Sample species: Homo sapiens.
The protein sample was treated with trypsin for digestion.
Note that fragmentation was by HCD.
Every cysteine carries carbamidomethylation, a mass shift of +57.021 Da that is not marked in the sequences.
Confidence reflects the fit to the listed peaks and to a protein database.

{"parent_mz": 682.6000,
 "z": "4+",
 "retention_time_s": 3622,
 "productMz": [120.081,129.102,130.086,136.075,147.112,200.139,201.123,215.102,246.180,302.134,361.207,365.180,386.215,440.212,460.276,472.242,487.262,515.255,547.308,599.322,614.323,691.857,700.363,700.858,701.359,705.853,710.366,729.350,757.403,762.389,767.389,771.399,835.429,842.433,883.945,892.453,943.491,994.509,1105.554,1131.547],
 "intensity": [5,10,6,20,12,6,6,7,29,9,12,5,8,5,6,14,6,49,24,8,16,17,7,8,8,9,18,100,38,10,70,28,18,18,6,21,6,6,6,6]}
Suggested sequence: RTGAEVDITGMTM[Oxidation]LLQNLGYSVDVK - fair; or RTGAEVDITGM[Oxidation]TMLLQNLGYSVDVK - speculative
Protein's organism: Homo sapiens; Neutral mass: 2726.371 Da
What each peak is for the first candidate: y1-18 = 129.102 | y1-17 = 130.086 | Y immonium = 136.075 | y1 = 147.112 | int. VD = 215.102 | y2 = 246.180 | int. SVD = 302.134 | y3 = 361.207 | b7^2 = 365.180 | b4 = 386.215 | y4 = 460.276 | b9^2 = 472.242 | a5 = 487.262 | b5 = 515.255 | y5 = 547.308 | b6 = 614.323 | a7 = 701.359 | y6 = 710.366 | b7 = 729.350 | y7 = 767.389 | b8 = 842.433 | y16-18^2 = 883.945 | b9 = 943.491 | y9 = 994.509 | y10-17 = 1105.554 | b11 = 1131.547